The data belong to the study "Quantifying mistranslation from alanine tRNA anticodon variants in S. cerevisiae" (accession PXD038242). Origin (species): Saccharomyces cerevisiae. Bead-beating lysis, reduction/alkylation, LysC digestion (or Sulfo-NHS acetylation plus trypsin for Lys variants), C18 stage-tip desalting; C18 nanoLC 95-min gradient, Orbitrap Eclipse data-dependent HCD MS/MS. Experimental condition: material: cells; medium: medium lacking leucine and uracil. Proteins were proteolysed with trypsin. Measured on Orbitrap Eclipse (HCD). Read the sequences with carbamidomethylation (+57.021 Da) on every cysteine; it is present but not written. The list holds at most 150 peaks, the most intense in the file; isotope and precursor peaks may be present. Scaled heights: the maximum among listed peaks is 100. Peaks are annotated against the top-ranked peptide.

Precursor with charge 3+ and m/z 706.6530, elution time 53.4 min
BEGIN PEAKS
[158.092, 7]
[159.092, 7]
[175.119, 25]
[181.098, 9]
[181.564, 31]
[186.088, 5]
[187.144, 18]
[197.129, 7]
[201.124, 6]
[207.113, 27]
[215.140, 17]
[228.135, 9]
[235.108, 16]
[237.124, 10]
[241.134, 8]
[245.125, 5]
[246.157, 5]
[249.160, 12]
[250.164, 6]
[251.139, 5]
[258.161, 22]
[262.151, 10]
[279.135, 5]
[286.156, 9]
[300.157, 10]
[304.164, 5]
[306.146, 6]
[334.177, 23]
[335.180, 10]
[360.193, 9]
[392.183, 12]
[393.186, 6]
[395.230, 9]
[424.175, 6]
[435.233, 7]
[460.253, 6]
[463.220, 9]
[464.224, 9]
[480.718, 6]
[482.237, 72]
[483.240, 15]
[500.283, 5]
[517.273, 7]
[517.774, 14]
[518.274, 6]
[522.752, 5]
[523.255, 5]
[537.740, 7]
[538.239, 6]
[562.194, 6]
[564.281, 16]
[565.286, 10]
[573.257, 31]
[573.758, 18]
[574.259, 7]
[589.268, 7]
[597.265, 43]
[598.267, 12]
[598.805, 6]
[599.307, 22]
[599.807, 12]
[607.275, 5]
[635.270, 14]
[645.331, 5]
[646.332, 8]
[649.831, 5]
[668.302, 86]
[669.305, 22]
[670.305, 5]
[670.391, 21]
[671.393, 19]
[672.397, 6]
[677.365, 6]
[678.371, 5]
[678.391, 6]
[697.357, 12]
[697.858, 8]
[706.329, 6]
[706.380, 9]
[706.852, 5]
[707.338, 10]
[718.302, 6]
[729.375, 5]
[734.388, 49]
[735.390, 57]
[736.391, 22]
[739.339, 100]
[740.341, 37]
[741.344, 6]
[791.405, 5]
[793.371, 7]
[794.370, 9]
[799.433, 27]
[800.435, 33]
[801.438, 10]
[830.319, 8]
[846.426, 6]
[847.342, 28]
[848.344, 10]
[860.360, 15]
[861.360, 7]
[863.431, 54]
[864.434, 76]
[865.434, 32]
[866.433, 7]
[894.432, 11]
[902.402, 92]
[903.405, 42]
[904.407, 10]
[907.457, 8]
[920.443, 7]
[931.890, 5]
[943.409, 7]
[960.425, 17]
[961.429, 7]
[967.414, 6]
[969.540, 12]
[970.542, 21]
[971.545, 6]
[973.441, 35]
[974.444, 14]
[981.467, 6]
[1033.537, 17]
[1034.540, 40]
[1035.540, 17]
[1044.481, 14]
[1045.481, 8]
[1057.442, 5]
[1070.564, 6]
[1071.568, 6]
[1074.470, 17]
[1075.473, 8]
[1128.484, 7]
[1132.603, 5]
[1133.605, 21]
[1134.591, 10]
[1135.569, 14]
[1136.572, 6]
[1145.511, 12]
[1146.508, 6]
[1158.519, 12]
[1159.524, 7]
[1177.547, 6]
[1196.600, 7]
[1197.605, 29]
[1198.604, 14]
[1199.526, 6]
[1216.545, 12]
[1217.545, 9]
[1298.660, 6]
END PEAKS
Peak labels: 158.092 y1-NH3, 159.092 immonium W, 175.119 y1, 245.125 y2-NH3, 258.161 a2, 262.151 y2, 286.156 b2, 306.146 AAY internal, 464.224 y4-H2O, 482.237 y4, 483.240 y4 isotope, 597.265 y5, 598.267 y5 isotope, 668.302 y6, 669.305 y6 isotope, 670.305 y6 2nd isotope, 718.302 b6, 739.339 y7, 740.341 y7 isotope, 741.344 y7 2nd isotope, 830.319 b7-NH3, 847.342 b7, 848.344 b7 isotope, 902.402 y8, 903.405 y8 isotope, 904.407 y8 2nd isotope, 943.409 b8-NH3, 960.425 b8, 961.429 b8 isotope, 973.441 y9, 974.444 y9 isotope, 1044.481 y10, 1045.481 y10 isotope, 1057.442 b9-NH3, 1074.470 b9, 1075.473 b9 isotope, 1128.484 b10-NH3, 1145.511 b10, 1146.508 b10 isotope, 1158.519 y11, 1159.524 y11 isotope, 1199.526 b11-NH3, 1216.545 b11, 1217.545 b11 isotope
Peptide: WVGTCNELNAAYAADGYSR - firm
PTMs: only the fixed ones
Chemical formula: C91H132N26O31S
Theoretical neutral mass: 2116.9273 Da
Bonds covered: 13 of 18
Protein match: Transaminated amino acid decarboxylase (ARO10, Q06408)
Organism: Saccharomyces cerevisiae
Measured neutral mass: 2116.937 Da